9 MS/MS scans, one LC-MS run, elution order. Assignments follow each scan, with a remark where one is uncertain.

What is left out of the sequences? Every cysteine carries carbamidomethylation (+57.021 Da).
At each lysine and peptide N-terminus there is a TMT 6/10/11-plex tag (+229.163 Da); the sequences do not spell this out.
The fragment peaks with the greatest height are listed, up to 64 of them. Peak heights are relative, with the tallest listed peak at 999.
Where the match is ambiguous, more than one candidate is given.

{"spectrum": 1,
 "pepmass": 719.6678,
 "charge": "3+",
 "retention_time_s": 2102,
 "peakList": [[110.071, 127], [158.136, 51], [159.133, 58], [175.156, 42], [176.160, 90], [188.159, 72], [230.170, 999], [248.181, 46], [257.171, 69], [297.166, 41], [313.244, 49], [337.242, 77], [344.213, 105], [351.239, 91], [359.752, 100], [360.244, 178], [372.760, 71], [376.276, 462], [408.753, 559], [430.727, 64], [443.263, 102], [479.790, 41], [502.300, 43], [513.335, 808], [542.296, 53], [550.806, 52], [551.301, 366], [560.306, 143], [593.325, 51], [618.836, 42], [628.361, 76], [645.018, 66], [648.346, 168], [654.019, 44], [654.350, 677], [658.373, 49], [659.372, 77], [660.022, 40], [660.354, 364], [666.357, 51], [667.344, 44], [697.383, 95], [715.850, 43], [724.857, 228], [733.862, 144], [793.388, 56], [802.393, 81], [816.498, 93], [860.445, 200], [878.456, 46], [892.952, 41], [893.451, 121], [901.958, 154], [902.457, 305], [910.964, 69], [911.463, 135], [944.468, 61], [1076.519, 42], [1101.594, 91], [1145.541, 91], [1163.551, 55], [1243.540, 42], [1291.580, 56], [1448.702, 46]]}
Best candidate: NKN(deam)S(ph)T(ph)DYSDHK
How sure: leaning
Marked peaks: Imm-H 110.071; cleaved tag 230.170; y2^2 257.171; b1 344.213; b2^2 351.239; y1 376.276; b3^2 408.753; y5-H2O^2 430.727; b4-H3PO4^2 443.263; y2 513.335; y3 628.361; y4-H2O 697.383; b3 816.498; y5-H2O 860.445; y5 878.456; y7-H3PO4 1076.519

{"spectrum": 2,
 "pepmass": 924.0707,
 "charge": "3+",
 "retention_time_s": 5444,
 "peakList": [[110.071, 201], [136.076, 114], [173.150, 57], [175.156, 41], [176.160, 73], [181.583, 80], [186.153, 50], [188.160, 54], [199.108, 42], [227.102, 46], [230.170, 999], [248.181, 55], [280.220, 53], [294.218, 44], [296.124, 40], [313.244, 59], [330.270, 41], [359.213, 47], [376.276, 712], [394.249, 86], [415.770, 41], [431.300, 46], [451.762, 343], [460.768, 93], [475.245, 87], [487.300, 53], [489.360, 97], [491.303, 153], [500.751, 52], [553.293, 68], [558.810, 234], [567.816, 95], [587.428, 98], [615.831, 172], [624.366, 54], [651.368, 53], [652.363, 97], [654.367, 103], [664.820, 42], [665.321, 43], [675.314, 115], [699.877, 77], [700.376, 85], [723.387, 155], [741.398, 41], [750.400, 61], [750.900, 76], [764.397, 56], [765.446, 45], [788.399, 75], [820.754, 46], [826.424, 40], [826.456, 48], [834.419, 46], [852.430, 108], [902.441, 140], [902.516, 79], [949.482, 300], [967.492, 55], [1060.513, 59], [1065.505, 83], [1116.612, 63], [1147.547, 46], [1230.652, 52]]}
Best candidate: not identified

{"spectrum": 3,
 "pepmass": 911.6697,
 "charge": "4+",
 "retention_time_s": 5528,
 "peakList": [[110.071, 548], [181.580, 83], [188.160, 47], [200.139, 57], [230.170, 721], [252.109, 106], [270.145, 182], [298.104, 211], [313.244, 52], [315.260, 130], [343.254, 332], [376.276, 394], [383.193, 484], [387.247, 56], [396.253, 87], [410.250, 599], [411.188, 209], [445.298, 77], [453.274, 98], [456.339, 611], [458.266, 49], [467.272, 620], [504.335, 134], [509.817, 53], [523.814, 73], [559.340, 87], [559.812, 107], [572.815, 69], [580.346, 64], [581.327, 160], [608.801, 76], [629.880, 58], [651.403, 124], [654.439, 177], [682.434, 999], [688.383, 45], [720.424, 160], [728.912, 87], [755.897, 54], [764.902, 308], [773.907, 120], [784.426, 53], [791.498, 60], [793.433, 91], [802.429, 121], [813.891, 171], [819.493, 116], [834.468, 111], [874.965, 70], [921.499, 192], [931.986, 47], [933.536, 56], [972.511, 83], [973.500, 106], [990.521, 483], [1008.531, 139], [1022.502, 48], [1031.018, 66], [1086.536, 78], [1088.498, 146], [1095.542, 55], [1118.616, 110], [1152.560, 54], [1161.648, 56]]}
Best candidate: ILPEHNIDQDT(ph)NYEES(ph)VKNENS(ph)K
How sure: tentative
Other possibilities: ILPEHNIDQDTNY(ph)EES(ph)VKNENS(ph)K, doubtful; ILPEHNIDQDT(ph)NY(ph)EESVKNENS(ph)K, doubtful
The peaks do not settle the modification site.
Protein: Triose or hexose phosphate/phosphate translocator, putative (PF3D7_1218400, Q8I5M4)
Marked peaks, taking the likeliest candidate: Imm-H 110.071; cleaved tag 230.170; int HN 252.109; a1 315.260; b1 343.254; y1 376.276; b5^2 410.250; y2-H3PO4 445.298; b2 456.339; b6-H2O^2 458.266; b6^2 467.272; b7^2 523.814; y3-H3PO4 559.340; b8-NH3^2 572.815; y6-H3PO4^2 580.346; b8^2 581.327; y7-H3PO4^2 629.880; a4 654.439; b4 682.434; y4-H3PO4 688.383; a5 791.498; y5-H3PO4 802.429; b5 819.493; b6 933.536; b8 1161.648

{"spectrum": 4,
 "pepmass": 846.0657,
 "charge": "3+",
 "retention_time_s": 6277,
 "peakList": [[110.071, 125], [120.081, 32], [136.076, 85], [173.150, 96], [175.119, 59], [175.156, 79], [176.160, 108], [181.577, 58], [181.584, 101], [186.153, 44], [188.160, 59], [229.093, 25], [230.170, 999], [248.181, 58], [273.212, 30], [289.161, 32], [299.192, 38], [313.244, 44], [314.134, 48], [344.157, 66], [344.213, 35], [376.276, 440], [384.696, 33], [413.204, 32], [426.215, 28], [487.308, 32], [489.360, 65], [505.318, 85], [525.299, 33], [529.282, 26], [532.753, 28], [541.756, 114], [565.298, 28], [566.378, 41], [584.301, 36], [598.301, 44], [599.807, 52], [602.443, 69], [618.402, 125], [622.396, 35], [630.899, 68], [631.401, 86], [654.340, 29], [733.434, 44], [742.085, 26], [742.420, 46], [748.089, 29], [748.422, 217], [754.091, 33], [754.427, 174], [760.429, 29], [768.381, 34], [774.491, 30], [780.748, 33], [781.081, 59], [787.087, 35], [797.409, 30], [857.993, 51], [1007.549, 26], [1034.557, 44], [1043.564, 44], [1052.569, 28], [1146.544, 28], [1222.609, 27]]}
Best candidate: S(ph)TES(ph)S(ph)TVDEKGDIIK
How sure: doubtful
Other possibilities: S(ph)TESS(ph)T(ph)VDEKGDIIK, doubtful; S(ph)TES(ph)ST(ph)VDEKGDIIK, doubtful; ST(ph)ES(ph)S(ph)TVDEKGDIIK, doubtful
The peaks do not settle the modification site.
Marked peaks, taking the likeliest candidate: cleaved tag 230.170; y1 376.276; y2 489.360; b3-H3PO4 529.282; y6^2 566.378; y3 602.443; y7^2 630.899; y7^2 isotope 631.401; y5 774.491

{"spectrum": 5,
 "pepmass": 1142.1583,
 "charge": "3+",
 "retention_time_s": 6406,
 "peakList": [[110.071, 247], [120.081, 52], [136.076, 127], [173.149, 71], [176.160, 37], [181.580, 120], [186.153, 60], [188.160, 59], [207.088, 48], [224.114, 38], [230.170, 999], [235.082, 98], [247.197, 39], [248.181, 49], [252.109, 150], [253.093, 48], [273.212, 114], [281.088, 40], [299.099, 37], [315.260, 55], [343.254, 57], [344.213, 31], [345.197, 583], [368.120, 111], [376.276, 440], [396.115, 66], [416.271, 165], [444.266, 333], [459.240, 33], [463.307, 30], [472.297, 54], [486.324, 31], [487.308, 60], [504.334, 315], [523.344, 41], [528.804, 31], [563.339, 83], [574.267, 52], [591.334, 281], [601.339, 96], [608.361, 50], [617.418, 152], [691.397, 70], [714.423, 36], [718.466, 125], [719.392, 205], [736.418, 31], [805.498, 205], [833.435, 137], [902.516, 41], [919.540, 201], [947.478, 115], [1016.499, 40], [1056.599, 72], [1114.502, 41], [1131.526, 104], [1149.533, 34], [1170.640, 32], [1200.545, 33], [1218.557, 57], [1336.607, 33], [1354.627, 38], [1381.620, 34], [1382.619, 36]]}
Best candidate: DVFQNNSDS(ph)YIS(ph)S(ph)NDVNHNSTIQK
How sure: leaning
Other possibilities: DVFQNNS(ph)DSYIS(ph)S(ph)NDVNHNSTIQK, doubtful; DVFQNNSDS(ph)Y(ph)IS(ph)SNDVNHNSTIQK, doubtful; DVFQNNSDS(ph)Y(ph)ISS(ph)NDVNHNSTIQK, doubtful
The peaks do not settle the modification site.
Protein: Basal complex transmembrane protein 2 (PF3D7_0704100, C0H4K4)
Marked peaks, taking the likeliest candidate: Imm-H 110.071; Imm-F 120.081; Imm-Y 136.076; int NH-CO 224.114; cleaved tag 230.170; int NH 252.109; int IS(ph)-CO 253.093; int IS(ph) 281.088; b1 345.197; y1 376.276; a2 416.271; b2 444.266; y2-H2O 486.324; y2-NH3 487.308; y2 504.334; y7^2 528.804; a3 563.339; b3 591.334; y3 617.418; a4 691.397; y4 718.466; b4 719.392; y5 805.498; b5 833.435; y6-NH3 902.516; y6 919.540; b6 947.478; b7-H2O 1016.499; y7 1056.599; b8-H2O 1131.526; b8 1149.533; y8 1170.640; b9-H3PO4 1218.557; b10-H3PO4 1381.620; b10-H3PO4 isotope 1382.619

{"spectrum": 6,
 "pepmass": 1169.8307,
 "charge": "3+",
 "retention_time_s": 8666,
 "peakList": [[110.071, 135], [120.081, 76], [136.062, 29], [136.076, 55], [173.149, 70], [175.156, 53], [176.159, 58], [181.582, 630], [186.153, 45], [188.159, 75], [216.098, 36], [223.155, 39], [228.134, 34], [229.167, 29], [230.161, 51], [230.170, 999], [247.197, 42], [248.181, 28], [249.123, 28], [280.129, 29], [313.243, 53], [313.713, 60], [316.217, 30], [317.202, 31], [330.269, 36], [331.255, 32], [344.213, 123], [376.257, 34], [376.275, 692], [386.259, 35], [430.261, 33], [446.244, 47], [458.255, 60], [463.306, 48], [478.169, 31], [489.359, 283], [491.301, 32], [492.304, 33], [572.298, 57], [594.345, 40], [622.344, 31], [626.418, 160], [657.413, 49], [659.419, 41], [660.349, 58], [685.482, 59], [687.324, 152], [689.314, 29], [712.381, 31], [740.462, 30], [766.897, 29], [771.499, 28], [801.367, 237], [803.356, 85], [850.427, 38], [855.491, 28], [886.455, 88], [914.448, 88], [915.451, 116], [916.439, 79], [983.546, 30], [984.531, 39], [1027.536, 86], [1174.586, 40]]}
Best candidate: NNNDNILTS(ph)NSGS(ph)DDIS(ph)FFENNHIK
How sure: doubtful
Other possibilities: NNNDNILTS(ph)NS(ph)GSDDIS(ph)FFENNHIK, doubtful; NNNDNILTS(ph)NS(ph)GS(ph)DDISFFENNHIK, doubtful; NNNDNILT(ph)S(ph)NS(ph)GSDDISFFENNHIK, doubtful
The peaks do not settle the modification site.
Marked peaks, taking the likeliest candidate: Imm-H 110.071; Imm-F 120.081; cleaved tag 230.170; y3^2 313.713; a1 316.217; b1 344.213; y1 376.275; a2 430.261; b2 458.255; y2 489.359; b3 572.298; y3 626.418; b4 687.324; y4 740.462; b5 801.367; a6 886.455; b6 914.448; y6 983.546; b7 1027.536

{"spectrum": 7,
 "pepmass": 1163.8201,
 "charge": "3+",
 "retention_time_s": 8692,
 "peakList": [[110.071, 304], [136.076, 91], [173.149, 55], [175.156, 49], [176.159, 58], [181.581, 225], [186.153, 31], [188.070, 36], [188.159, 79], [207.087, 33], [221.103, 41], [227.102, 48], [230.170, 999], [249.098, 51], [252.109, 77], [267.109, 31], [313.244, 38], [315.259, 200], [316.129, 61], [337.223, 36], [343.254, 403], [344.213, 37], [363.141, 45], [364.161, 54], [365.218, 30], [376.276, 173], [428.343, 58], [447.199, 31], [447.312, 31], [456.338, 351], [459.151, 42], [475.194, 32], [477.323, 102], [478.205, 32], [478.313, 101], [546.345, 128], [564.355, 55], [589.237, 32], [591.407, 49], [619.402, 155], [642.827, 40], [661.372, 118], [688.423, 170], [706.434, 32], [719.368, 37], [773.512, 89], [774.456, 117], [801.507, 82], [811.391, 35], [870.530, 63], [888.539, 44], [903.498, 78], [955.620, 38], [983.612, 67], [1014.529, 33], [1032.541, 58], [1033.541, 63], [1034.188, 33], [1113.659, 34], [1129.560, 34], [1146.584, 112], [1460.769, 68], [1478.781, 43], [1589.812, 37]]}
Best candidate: LLYSIS(ph)LES(ph)Y(ph)DEPEHNEELDS(ph)KT
How sure: leaning
Other possibilities: LLYS(ph)ISLES(ph)Y(ph)DEPEHNEELDS(ph)KT, doubtful
The peaks do not settle the modification site.
Protein: START domain-containing protein (PF3D7_0911100, Q8I341)
Marked peaks, taking the likeliest candidate: Imm-H 110.071; Imm-Y 136.076; int EP 227.102; cleaved tag 230.170; int EH-H2O 249.098; int HN 252.109; int EH 267.109; a1 315.259; b1 343.254; int PEH 364.161; a2 428.343; b2 456.338; y2 477.323; int PEHN 478.205; y3-H3PO4 546.345; a3 591.407; b3 619.402; y4-H3PO4 661.372; b4-H2O 688.423; b4 706.434; y5-H3PO4 774.456; b5-H2O 801.507; b6-H3PO4 888.539; y6-H3PO4 903.498; y7-H3PO4 1032.541; y7-H3PO4 isotope 1033.541; y8-H3PO4 1146.584

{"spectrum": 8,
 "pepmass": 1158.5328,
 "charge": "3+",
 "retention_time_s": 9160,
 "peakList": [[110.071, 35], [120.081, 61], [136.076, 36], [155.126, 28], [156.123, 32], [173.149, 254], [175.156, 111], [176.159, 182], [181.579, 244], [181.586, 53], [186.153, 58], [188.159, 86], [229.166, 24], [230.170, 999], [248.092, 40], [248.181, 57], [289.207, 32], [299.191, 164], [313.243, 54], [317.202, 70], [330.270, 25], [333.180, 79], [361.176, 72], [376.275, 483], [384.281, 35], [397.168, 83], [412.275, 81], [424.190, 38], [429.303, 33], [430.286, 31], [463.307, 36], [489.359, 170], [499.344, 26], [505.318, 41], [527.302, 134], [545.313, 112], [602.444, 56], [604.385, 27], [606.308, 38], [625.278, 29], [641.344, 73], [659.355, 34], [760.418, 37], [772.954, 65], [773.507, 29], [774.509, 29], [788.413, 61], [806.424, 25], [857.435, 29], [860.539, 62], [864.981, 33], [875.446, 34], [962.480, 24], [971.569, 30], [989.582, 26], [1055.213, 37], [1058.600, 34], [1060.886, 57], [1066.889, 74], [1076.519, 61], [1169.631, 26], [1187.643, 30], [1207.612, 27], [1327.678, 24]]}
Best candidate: not identified

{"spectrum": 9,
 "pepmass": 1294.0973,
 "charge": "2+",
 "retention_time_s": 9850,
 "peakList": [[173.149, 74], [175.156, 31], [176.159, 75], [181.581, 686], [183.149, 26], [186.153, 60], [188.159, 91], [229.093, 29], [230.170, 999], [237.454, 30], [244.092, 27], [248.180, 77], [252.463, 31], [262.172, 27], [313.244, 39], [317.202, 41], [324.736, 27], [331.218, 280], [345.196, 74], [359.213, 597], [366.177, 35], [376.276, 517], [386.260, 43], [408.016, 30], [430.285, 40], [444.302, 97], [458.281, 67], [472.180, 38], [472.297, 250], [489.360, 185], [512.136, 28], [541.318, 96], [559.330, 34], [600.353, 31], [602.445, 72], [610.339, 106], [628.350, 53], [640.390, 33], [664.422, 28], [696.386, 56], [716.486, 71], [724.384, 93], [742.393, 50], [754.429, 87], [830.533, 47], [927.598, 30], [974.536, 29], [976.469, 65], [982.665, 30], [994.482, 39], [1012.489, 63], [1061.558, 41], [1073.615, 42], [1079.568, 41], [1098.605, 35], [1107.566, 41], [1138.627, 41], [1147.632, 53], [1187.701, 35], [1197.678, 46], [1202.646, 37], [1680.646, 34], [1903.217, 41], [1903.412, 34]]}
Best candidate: ELSS(ph)NS(ph)S(ph)NILNENNLIK
How sure: fairly confident
Protein: Uncharacterized protein (PF3D7_0820900, Q8IB43)
Marked peaks: cleaved tag 230.170; a1 331.218; b1 359.213; y1 376.276; a2 444.302; int NENN 472.180; b2 472.297; y2 489.360; b3-H2O 541.318; b3 559.330; y3 602.445; b4-H3PO4 628.350; y4 716.486; b5-H3PO4 742.393; y5 830.533; y7 1073.615

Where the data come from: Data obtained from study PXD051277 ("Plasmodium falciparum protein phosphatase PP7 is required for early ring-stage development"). Sample species: Plasmodium falciparum 3D7. Conditions of this sample: strain: 3D7 DiCre PP7-HA:loxP; material: schizonts (saponin-lysed parasite pellet); medium: RPMI 1640 with Albumax II in human erythrocytes; extract: SMOAC phosphopeptide enrichment, basic reversed-phase fractionation; tmt channels: vehicle (DMSO) vs rapamycin-induced PP7 disruption, 5 each; fraction: fraction 4. Proteolysis: trypsin. Which instrument and fragmentation? Orbitrap Eclipse and HCD.